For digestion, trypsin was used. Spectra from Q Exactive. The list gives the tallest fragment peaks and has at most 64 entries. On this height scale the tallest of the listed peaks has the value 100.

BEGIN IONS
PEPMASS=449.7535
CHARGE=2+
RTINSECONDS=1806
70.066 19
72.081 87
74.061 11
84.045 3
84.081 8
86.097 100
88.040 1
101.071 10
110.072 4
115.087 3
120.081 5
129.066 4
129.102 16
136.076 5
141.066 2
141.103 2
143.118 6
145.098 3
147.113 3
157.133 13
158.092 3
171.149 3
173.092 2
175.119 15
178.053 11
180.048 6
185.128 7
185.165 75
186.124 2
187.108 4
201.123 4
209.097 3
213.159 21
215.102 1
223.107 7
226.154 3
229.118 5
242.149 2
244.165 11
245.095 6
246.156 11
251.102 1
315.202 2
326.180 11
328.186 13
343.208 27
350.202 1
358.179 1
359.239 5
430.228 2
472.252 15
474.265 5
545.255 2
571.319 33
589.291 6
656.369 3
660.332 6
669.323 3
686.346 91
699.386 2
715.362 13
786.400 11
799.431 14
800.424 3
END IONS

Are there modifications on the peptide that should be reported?
Modifications to report: none.

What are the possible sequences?
VLDVEPAR
Estimated probability: 0.99

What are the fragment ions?
70.066: P immonium
72.081: V immonium
84.045: E-H2O immonium
86.097: L/I immonium
88.040: D immonium
158.092: y1-NH3
175.119: y1
185.165: a2
187.108: int DV-CO
201.123: int LD-CO
213.159: b2
215.102: int DV
229.118: int LD
246.156: y2
326.180: y3-NH3
328.186: b3
343.208: y3
472.252: y4
571.319: y5
669.323: y6-NH3
686.346: y6
799.431: y7

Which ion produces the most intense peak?
m/z 86.097 is assigned as L/I immonium, that is, the immonium ion of leucine or isoleucine.

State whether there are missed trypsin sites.
Count: 0.

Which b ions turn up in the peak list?
b2 and b3.